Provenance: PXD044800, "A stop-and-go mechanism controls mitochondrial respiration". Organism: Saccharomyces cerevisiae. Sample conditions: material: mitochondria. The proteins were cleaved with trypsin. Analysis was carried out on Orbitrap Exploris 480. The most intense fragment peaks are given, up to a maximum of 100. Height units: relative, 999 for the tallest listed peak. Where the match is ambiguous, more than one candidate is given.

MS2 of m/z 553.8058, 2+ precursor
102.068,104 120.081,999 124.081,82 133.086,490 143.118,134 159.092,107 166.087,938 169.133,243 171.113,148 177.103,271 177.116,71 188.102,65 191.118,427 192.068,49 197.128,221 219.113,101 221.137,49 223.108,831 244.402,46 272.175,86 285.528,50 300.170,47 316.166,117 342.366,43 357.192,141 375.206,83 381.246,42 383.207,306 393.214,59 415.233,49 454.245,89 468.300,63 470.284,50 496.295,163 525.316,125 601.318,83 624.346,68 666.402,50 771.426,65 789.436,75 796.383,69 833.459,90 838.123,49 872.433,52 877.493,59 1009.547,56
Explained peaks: y(1) +F 166.087, y(2) +G 223.108, y(4) +GI 393.214, b(2) +AF 219.113, b(3) +P 316.166, b(4) +V 415.233, b(5) +W 601.318, b(7) +LG 771.426, y(4)-18 375.206, a(2) 191.118, int LG-28 143.118, int PV-28 169.133, int LG 171.113, int PV 197.128, int WL-28 272.175, int WL 300.170, int WLG 357.192, int PVW 383.207, int PVWL 496.295, int PVWLGI 666.402, F immonium 120.081, W immonium 159.092
Possible peptides:
1. AFPVWLGIGF (prob. 99%)
Modified residues: none
Monoisotopic mass: 1105.5961 Da
Precursor mass error: +0.9 ppm
Share of listed intensity explained: 71%
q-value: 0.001
Taxon: Saccharomyces cerevisiae
Measured neutral mass: 1105.597 Da
Peptide ends: one end was not made by the enzyme
Order taken from the database: A1-F2